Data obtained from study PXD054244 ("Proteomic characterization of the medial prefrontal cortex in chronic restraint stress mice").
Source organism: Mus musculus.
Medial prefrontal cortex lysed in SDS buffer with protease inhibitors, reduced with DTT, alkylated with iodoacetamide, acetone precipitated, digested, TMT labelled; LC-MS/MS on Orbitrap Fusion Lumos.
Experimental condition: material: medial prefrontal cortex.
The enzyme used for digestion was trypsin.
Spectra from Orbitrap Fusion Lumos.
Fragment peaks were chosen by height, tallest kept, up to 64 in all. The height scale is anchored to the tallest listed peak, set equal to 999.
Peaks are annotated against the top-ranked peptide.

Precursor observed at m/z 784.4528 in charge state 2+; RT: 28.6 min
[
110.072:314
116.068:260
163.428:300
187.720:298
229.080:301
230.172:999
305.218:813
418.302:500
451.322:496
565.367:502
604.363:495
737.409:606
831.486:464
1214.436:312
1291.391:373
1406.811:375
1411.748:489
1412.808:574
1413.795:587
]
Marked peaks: 305.218 (intact tag) | 418.302 (b(1)) | 451.322 (y(1)) | 565.367 (y(2)) | 604.363 (b(3)) | 737.409 (y(4)) | 831.486 (b(5))
Assignment: [+304.2071]-LGEVQGDNK[+304.2071] 99%
Theoretical neutral mass: 1566.8863 Da; Mass error: +3.0 ppm; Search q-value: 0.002; Source protein: Coiled-coil domain containing 149 (Ccdc149, F6V035); Location: 111-119; Organism: Mus musculus; Residues whose order the peaks leave open: G2-E3, V4-Q5, G6-D7